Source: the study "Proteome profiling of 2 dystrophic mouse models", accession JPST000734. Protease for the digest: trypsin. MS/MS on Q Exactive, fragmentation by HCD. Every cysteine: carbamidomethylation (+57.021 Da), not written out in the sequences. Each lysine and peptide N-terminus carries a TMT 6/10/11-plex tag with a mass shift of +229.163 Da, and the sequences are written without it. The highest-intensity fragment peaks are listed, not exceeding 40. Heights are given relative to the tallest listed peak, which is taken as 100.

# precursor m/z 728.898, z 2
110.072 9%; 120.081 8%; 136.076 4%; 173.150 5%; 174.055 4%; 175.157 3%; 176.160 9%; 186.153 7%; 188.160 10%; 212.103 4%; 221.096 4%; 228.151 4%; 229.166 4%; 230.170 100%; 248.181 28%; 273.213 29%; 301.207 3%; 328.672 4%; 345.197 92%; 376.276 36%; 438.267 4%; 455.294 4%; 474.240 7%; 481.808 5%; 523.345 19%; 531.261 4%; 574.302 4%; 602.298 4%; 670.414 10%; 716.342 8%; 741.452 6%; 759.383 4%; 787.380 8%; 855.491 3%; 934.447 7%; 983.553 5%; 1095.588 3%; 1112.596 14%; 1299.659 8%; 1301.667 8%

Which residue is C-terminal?
Residue: lysine (K).

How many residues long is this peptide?
The peptide has 9 residues.

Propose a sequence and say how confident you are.
  DEGANAFFK	99%

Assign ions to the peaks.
{"imm. F": 120.081, "whole tag": 230.170, "b1": 345.197, "y1": 376.276, "b2": 474.240, "y2": 523.345, "b3": 531.261, "a4": 574.302, "b4": 602.298, "y3": 670.414, "b5": 716.342, "y4": 741.452, "a6": 759.383, "b6": 787.380, "y5": 855.491, "b7": 934.447, "y7": 983.553, "y8": 1112.596}